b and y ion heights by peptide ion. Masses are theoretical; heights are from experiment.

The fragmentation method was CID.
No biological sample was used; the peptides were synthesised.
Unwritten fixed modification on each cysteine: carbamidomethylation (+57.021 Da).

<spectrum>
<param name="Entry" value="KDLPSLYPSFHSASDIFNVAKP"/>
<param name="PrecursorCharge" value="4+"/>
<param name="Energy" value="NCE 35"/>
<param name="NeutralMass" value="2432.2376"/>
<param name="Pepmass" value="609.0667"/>
<masses>179.110 244.129 244.166 264.661 271.153 315.203 338.195 357.213 409.226 414.271 429.223 429.224 452.250 454.266 457.753 478.245 481.914 501.269 507.256 510.924 528.314 531.285 539.607 541.298 549.267 574.801 574.803 586.961 631.656 635.984 643.330 643.332 654.382 660.667 673.999 675.382 686.848 707.021 722.367 730.700 730.713 760.381 765.883 769.055 773.399 788.466 808.907 817.445 823.396 879.938 890.439 903.493 914.498 953.473 990.497 990.525 1001.530 1010.494 1060.028 1095.547 1095.565 1148.595 1148.599 1159.594 1285.654 1285.658</masses>
<heights>1 5 5 1 1 5 4 1 6 4 2 2 1 2 2 5 3 3 4 9 17 4 12 6 3 4 4 9 1 6 2 2 15 1 8 9 3 30 4 37 37 4 3 7 100 3 31 7 24 32 3 1 1 8 1 1 1 14 10 43 43 1 1 1 1 1</heights>
<label>"b3^2" "b2" "y2" "y5^2" "b5^2" "y3" "y6^2" "b3" "b7^2" "y4" "y12^3" "b11^3" "y8^2" "b4" "b8^2" "y13^3" "b13^3" "b9^2" "y14^3" "b14^3" "y5" "y10^2" "y15^3" "b5" "b15^3" "y11^2" "b10^2" "b16^3" "y17^3" "b17^3" "y12^2" "b11^2" "b6" "y18^3" "b18^3" "y6" "b12^2" "b19^3" "b13^2" "b20^3" "y20^3" "y14^2" "b14^2" "y21^3" "b21^3" "y7" "y15^2" "b7" "b15^2" "b16^2" "y16^2" "y8" "b8" "b17^2" "y18^2" "y9" "b9" "b18^2" "b19^2" "b20^2" "y20^2" "y11" "b10" "b21^2" "y12" "b11"</label>
</spectrum>

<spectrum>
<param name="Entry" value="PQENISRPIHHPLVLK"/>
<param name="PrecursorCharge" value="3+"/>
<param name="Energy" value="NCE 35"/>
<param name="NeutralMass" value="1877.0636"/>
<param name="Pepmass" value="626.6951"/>
<masses>180.136 226.119 260.197 285.205 353.734 355.161 359.265 413.214 422.264 469.204 472.349 518.283 527.332 569.402 582.288 586.812 605.383 648.899 655.342 669.320 703.868 705.441 706.461 760.410 762.462 809.944 825.421 826.983 843.520 866.486 891.013 922.474 956.604 1035.558 1053.657 1172.617 1209.758 1309.676 1406.729 1409.874</masses>
<heights>1 8 5 3 2 9 5 8 4 8 6 8 10 27 33 21 70 15 17 6 9 16 10 20 30 50 15 100 6 45 23 2 2 6 4 3 1 1 1 1</heights>
<label>"y3^2" "b2" "y2" "y5^2" "y6^2" "b3" "y3" "b7^2" "y7^2" "b4" "y4" "b9^2" "y9^2" "y5" "b5" "b10^2" "y10^2" "y11^2" "b11^2" "b6" "b12^2" "y12^2" "y6" "b13^2" "y13^2" "b14^2" "b7" "y14^2" "y7" "b15^2" "y15^2" "b8" "y8" "b9" "y9" "b10" "y10" "b11" "b12" "y12"</label>
</spectrum>

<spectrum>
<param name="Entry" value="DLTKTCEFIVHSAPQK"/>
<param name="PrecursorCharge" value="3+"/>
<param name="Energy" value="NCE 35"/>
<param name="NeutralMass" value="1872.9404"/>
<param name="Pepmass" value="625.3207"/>
<masses>186.616 229.118 265.650 275.171 280.158 330.166 334.180 360.173 372.224 383.714 440.256 443.261 458.261 498.229 513.790 530.293 554.771 559.309 578.311 604.305 658.327 667.352 672.834 708.851 716.350 719.339 751.869 766.421 772.898 800.395 823.422 848.382 864.425 879.505 995.450 1026.573 1108.534 1155.616 1207.603 1416.694 1502.731</masses>
<heights>1 12 3 2 1 13 34 3 35 19 10 15 10 13 49 73 12 10 12 47 19 100 38 83 18 9 32 57 46 5 65 26 47 19 28 8 24 3 26 1 1</heights>
<label>"y3^2" "b2" "y5^2" "y2" "b5^2" "b3" "y6^2" "b6^2" "y3" "y7^2" "y8^2" "y4" "b4" "b8^2" "y9^2" "y5" "b9^2" "b5" "y10^2" "b10^2" "y11^2" "y6" "b11^2" "y12^2" "b12^2" "b6" "b13^2" "y7" "y13^2" "b14^2" "y14^2" "b7" "b15^2" "y8" "b8" "y9" "b9" "y10" "b10" "y12" "b13"</label>
</spectrum>

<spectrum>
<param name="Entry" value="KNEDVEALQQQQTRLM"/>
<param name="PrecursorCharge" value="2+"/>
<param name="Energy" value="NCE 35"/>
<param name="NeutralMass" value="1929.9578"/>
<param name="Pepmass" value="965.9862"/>
<masses>372.188 419.243 487.215 514.256 520.291 573.308 578.286 586.283 642.315 648.350 673.348 706.344 715.326 776.408 780.396 786.363 834.919 844.917 891.461 899.447 904.467 1027.505 1032.526 1145.609 1155.564 1216.647 1283.623 1345.689 1411.681 1444.758 1512.729 1559.785 1688.827 1802.870</masses>
<heights>8 12 28 4 22 1 2 16 3 28 1 2 22 48 5 16 53 1 100 48 64 26 96 59 18 96 15 70 14 64 12 20 18 8</heights>
<label>"b3" "y3" "b4" "b9^2" "y4" "y9^2" "b10^2" "b5" "b11^2" "y5" "y11^2" "b12^2" "b6" "y6" "y13^2" "b7" "b14^2" "y14^2" "b15^2" "b8" "y7" "b9" "y8" "y9" "b10" "y10" "b11" "y11" "b12" "y12" "b13" "y13" "y14" "y15"</label>
</spectrum>

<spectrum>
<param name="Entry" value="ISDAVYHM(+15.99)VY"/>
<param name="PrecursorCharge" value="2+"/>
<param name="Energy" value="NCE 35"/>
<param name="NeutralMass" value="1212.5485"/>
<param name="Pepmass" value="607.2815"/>
<masses>182.081 201.123 281.150 316.150 387.187 414.191 428.185 467.210 486.256 507.223 516.745 550.740 565.244 649.319 728.307 786.378 827.376 898.413 933.413 1013.440 1032.482 1100.472</masses>
<heights>13 8 3 9 13 1 6 21 33 2 100 3 27 9 78 7 30 14 18 30 73 12</heights>
<label>"y1" "b2" "y2" "b3" "b4" "y6^2" "y3" "b8^2" "b5" "y8^2" "b9^2" "y9^2" "y4" "b6" "y5" "b7" "y6" "y7" "b8" "y8" "b9" "y9"</label>
</spectrum>

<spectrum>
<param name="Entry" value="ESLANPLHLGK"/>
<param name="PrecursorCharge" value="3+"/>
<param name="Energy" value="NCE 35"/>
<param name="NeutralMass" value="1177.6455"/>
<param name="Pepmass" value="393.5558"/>
<masses>147.113 159.113 204.134 217.082 227.642 284.184 317.218 330.166 332.711 401.203 425.251 431.725 454.277 481.793 488.267 515.246 525.309 567.361 612.299 664.414 725.383 778.457 849.494</masses>
<heights>1 1 1 1 1 2 1 1 100 1 37 1 2 8 1 1 1 1 1 1 1 1 1</heights>
<label>"y1" "y3^2" "y2" "b2" "y4^2" "y5^2" "y3" "b3" "y6^2" "b4" "y8^2" "b8^2" "y4" "y9^2" "b9^2" "b5" "y10^2" "y5" "b6" "y6" "b7" "y7" "y8"</label>
</spectrum>

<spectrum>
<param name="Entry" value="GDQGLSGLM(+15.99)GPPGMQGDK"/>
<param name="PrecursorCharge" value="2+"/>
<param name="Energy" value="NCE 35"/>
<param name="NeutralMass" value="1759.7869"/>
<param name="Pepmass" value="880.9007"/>
<masses>262.140 301.114 319.161 358.136 447.220 471.220 517.226 558.252 573.768 578.260 602.278 615.273 635.282 702.336 728.357 730.847 732.334 794.877 829.387 852.390 886.409 932.414 1029.467 1033.444 1126.520 1146.528 1183.541 1203.550 1290.582 1314.582 1403.666 1442.640 1460.687 1499.662 1588.746 1614.689</masses>
<heights>3 7 12 7 26 14 2 7 3 14 7 10 14 14 22 24 30 54 91 26 22 35 8 72 6 21 7 84 100 25 3 23 9 12 1 19</heights>
<label>"y2" "b3" "y3" "b4" "y4" "b5" "y10^2" "b6" "y11^2" "y5" "y12^2" "b7" "y6" "y14^2" "b8" "y15^2" "y7" "y16^2" "y8" "y17^2" "y9" "b10" "b11" "y10" "b12" "y11" "b13" "y12" "y13" "b14" "y14" "b15" "y15" "b16" "y16" "b17"</label>
</spectrum>

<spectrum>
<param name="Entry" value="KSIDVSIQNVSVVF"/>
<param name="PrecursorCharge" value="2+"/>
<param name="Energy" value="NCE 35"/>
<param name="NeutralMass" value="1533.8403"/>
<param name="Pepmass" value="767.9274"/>
<masses>265.155 329.218 364.223 372.219 436.248 444.245 451.255 493.269 543.314 550.324 586.320 630.346 635.854 664.366 685.388 743.430 792.425 871.488 905.509 985.531 992.541 1084.600 1091.609 1171.632 1206.636 1270.700 1319.721 1369.769 1406.753</masses>
<heights>15 1 1 1 1 4 6 2 33 2 8 8 45 4 100 19 8 8 1 3 9 27 1 5 3 46 1 1 1</heights>
<label>"y2" "b3" "y3" "b7^2" "b8^2" "b4" "y4" "b9^2" "b5" "y5" "b11^2" "b6" "b12^2" "y6" "b13^2" "b7" "y7" "b8" "y8" "b9" "y9" "b10" "y10" "b11" "y11" "b12" "y12" "b13" "y13"</label>
</spectrum>

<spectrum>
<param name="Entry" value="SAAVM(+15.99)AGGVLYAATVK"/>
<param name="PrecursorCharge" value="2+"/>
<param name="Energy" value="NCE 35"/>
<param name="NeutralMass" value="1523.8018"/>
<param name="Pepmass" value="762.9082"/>
<masses>230.114 246.181 329.182 347.229 418.266 461.274 476.217 489.303 525.303 547.254 598.821 604.276 648.355 652.366 661.297 683.874 719.392 765.451 864.519 873.450 921.540 978.562 1036.513 1049.599 1107.550 1178.587 1196.634 1279.635 1295.703 1366.740 1378.703</masses>
<heights>7 5 16 16 15 5 18 31 2 26 26 13 62 64 10 23 13 3 13 30 44 100 17 79 13 17 90 6 5 7 13</heights>
<label>"b3" "y2" "b4" "y3" "y4" "y9^2" "b5" "y5" "y11^2" "b6" "y12^2" "b7" "y13^2" "y6" "b8" "y14^2" "y15^2" "y7" "y8" "b10" "y9" "y10" "b11" "y11" "b12" "b13" "y12" "b14" "y13" "y14" "b15"</label>
</spectrum>